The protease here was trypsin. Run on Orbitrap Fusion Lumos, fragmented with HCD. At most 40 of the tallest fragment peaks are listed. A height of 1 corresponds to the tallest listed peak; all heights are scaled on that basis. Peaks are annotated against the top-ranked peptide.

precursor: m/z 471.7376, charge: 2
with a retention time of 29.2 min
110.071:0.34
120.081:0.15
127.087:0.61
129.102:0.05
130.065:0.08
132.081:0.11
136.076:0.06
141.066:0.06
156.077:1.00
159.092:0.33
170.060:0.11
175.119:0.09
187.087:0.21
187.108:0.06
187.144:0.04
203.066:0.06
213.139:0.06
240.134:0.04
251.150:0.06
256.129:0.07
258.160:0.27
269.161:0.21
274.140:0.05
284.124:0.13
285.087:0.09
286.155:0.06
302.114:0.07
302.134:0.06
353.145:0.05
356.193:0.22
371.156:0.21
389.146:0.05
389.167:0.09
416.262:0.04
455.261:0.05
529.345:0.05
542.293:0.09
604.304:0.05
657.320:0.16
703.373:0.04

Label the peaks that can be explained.
156.077	y1+
269.161	y2+
356.193	y3+
455.261	y4+
542.293	y5+
657.320	y6+
286.155	b2+
251.150	y2-H2O+
258.160	a2+
187.108	internal SV
203.066	internal DS
256.129	internal SVS-H2O
274.140	internal SVS
284.124	internal DSV-H2O
302.114	internal WD
302.134	internal DSV
389.146	internal WDS
389.167	internal DSVS
110.071	H immonium
159.092	W immonium

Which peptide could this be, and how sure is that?
VWDSVSLH (secure, 98%)

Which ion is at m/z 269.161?
The ion y2+ accounts for m/z 269.161: the last 2 residues (LH), charge 1+.

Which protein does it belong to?
Echinoderm microtubule-associated protein-like 2 (O3P69_016056, A0AAW0T9S6), residues 422 to 429.

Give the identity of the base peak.
You are looking at y1+ at m/z 156.077, which corresponds to the last residue (H), charge 1+.